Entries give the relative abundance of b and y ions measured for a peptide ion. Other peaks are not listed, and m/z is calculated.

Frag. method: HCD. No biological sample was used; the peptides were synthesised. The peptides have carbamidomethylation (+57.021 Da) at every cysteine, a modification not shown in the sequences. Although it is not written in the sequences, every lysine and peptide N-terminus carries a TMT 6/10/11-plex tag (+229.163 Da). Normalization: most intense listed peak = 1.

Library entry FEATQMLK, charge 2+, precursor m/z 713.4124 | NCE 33
376.276|1.00 y1
377.239|0.60 b1
489.360|0.49 y2
506.281|0.92 b2
577.318|0.42 b3
620.400|0.44 y3
678.366|0.40 b4
748.459|0.34 y4
806.425|0.48 b5
849.507|0.37 y5
920.544|0.38 y6
937.465|0.44 b6
1049.586|0.34 y7
1050.549|0.39 b7

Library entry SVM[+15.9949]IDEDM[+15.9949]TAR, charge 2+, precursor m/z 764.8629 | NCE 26
175.119|0.33 y1
494.239|1.00 y4
738.309|1.00 y6
791.417|0.67 b5
1035.487|0.67 b7

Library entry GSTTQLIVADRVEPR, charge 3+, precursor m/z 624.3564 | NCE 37
175.119|0.23 y1
272.172|1.00 y2
287.192|0.02 b1
328.696|0.16 y5²⁺
374.224|0.02 b2
471.262|0.01 y8²⁺
475.271|0.05 b3
500.283|0.03 y4
576.319|0.07 b4
656.384|0.04 y5
686.393|0.06 b11²⁺
704.378|0.23 b5
735.927|0.06 b12²⁺
800.449|0.34 b13²⁺
817.462|0.19 b6
848.975|0.02 b14²⁺
930.546|0.04 b7
1215.678|0.02 b10

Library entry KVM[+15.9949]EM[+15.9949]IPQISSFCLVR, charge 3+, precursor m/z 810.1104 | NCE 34
175.119|0.29 y1
274.187|0.04 y2
294.218|0.08 b1²⁺
343.752|0.12 b2²⁺
387.271|0.04 y3
417.270|0.08 b3²⁺
481.791|0.46 b4²⁺
547.302|0.08 y4
555.309|0.79 b5²⁺
587.428|0.10 b1
603.819|0.48 y10²⁺
611.851|0.48 b6²⁺
686.497|0.06 b2
694.370|0.08 y5
724.406|0.13 b8²⁺
780.948|0.06 b9²⁺
781.403|0.15 y6
824.464|0.02 b10²⁺
868.435|0.48 y7
962.575|0.02 b4
981.519|0.31 y8
1109.610|0.19 b5
1206.630|1.00 y10
1222.694|0.04 b6
1319.714|0.06 y11

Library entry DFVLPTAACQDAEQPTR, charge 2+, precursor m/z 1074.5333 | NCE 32
175.119|0.08 y1
345.197|0.52 b1
373.219|0.12 y3
492.266|0.80 b2
501.278|0.19 y4
591.334|1.00 b3
630.321|0.03 y5
701.358|0.55 y6
704.418|0.59 b4
722.828|0.02 y13²⁺
801.471|0.01 b5
816.385|0.05 y7
902.518|0.05 b6
973.556|0.04 b7
1044.593|0.04 b8
1104.474|0.07 y9
1175.511|0.10 y10
1204.623|0.01 b9
1246.548|0.10 y11
1347.596|0.08 y12
1444.649|0.92 y13
1447.709|0.04 b11
1557.733|0.25 y14
1647.789|0.02 b13
1656.801|0.09 y15
1775.847|0.01 b14
1803.869|0.11 y16
1973.948|0.01 b16

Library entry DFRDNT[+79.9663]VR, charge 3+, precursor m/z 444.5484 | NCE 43
175.119|0.77 y1
274.187|0.24 y2
324.687|0.10 b3²⁺
345.197|1.00 b1
382.200|0.25 b4²⁺
439.222|0.15 b5²⁺
492.266|0.15 b2

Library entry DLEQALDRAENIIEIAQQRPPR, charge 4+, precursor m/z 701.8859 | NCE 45
175.119|0.31 y1
263.166|0.01 y4²⁺
272.172|0.06 y2
327.196|0.03 y5²⁺
345.197|0.27 b1
369.224|0.39 y3
391.225|0.02 y6²⁺
426.744|0.04 y7²⁺
458.281|0.20 b2
483.286|0.18 y8²⁺
525.326|0.02 y4
547.807|0.04 y9²⁺
585.819|0.06 b8²⁺
587.324|0.36 b3
597.671|0.08 y15³⁺
604.349|0.13 y10²⁺
621.338|0.03 b9²⁺
653.384|0.02 y5
660.891|0.04 y11²⁺
685.859|0.22 b10²⁺
715.382|0.28 b4
717.912|0.07 y12²⁺
740.073|0.02 y19³⁺
742.881|1.00 b11²⁺
781.443|0.04 y6
782.434|0.06 y13²⁺
786.419|0.29 b5
799.423|0.31 b12²⁺
817.952|0.09 y14²⁺
820.782|0.03 y21³⁺
852.480|0.06 y7
855.965|0.13 b13²⁺
877.475|0.01 b21³⁺
899.504|0.07 b6
920.486|0.22 b14²⁺
965.564|0.04 y8
977.028|0.02 b15²⁺
1012.547|0.02 b16²⁺
1014.531|0.14 b7
1076.576|0.01 b17²⁺
1094.607|0.04 y9
1207.691|0.02 y10
1484.754|0.02 b11

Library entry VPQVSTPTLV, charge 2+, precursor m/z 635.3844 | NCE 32
118.086|0.02 y1
231.170|0.27 y2
329.239|0.35 b1
332.218|0.03 y3
426.291|0.01 b2
429.271|0.50 y4
530.318|0.03 y5
554.350|0.31 b3
653.418|0.45 b4
740.450|0.35 b5
841.498|1.00 b6
1039.599|0.21 b8
1152.683|0.02 b9

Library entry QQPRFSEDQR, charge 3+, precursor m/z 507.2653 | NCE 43
120.081|0.15 imm(F)
175.119|0.32 y1
303.178|1.00 y2
358.229|0.30 b1
370.224|0.08 b4²⁺
418.204|0.04 y3
443.758|0.01 b5²⁺
486.287|0.34 b2
517.754|0.01 y8²⁺
547.247|0.03 y4
551.796|0.08 b7²⁺
583.340|0.03 b3
609.309|0.16 b8²⁺
634.279|0.10 y5
673.339|0.01 b9²⁺
781.348|0.11 y6

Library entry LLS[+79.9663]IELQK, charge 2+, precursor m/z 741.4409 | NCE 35
343.254|1.00 b1
376.276|0.82 y1
456.338|0.58 b2
504.334|0.31 y2
617.418|0.49 y3
746.461|0.45 y4
859.545|0.37 y5
865.463|0.08 b5
978.547|0.05 b6

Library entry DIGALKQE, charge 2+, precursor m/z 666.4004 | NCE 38
345.197|1.00 b1
458.281|0.28 b2
528.845|0.46 b6²⁺
586.340|0.50 b4
592.874|0.44 b7²⁺
633.377|0.32 y3
699.424|0.33 b5
746.461|0.23 y4
817.498|0.13 y5
874.520|0.40 y6
987.604|0.33 y7

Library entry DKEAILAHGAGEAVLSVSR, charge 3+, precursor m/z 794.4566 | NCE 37
175.119|0.45 y1
181.113|0.07 y3²⁺
262.151|0.09 y2
345.197|0.24 b1
351.731|0.05 b2²⁺
361.219|0.09 y3
416.252|0.65 b3²⁺
448.251|0.12 y4
451.771|1.00 b4²⁺
508.313|0.85 b5²⁺
561.336|0.09 y5
564.855|0.56 b6²⁺
591.815|0.07 y12²⁺
600.374|0.31 b7²⁺
660.404|0.12 y6
668.903|0.06 b8²⁺
697.414|0.09 b9²⁺
731.441|0.28 y7
732.932|0.03 b10²⁺
740.418|0.02 y15²⁺
761.443|0.07 b11²⁺
825.964|0.06 b12²⁺
831.498|0.40 b3
860.484|0.12 y8
861.483|0.11 b13²⁺
902.535|0.53 b4
917.505|0.25 y9
988.542|0.23 y10
1015.619|0.40 b5
1045.564|0.72 y11
1128.703|0.24 b6
1182.623|0.20 y12
1199.740|0.13 b7
1253.660|0.14 y13
1366.744|0.08 y14